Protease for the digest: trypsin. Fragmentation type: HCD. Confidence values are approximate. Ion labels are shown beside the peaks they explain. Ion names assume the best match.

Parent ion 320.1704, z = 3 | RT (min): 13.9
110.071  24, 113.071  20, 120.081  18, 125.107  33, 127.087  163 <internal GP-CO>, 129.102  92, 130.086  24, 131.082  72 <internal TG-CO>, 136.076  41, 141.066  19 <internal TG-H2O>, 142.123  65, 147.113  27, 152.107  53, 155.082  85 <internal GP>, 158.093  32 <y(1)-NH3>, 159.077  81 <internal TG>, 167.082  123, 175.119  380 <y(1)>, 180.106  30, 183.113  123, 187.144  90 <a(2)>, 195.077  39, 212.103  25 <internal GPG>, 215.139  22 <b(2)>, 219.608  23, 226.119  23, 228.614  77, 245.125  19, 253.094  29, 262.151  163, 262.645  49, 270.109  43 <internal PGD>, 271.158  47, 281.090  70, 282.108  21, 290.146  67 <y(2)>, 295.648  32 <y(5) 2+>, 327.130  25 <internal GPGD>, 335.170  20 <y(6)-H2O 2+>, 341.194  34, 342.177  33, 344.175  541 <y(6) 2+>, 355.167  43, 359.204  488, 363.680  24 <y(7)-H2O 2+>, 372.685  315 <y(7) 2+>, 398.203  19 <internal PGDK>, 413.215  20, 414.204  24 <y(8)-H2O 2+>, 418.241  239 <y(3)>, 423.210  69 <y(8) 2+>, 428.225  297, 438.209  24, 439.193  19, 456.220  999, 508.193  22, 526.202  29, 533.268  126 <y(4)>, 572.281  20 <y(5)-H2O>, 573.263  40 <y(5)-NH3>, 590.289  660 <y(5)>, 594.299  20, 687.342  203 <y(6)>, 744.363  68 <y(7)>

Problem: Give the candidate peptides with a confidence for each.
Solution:
#1 LTGPGDKDR (prob. 99%)

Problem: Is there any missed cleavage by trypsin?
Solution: Yes; the enzyme missed 1, after K7.

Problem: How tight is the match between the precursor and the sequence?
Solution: Theory gives m/z 320.1699; the error is then +1.5 ppm.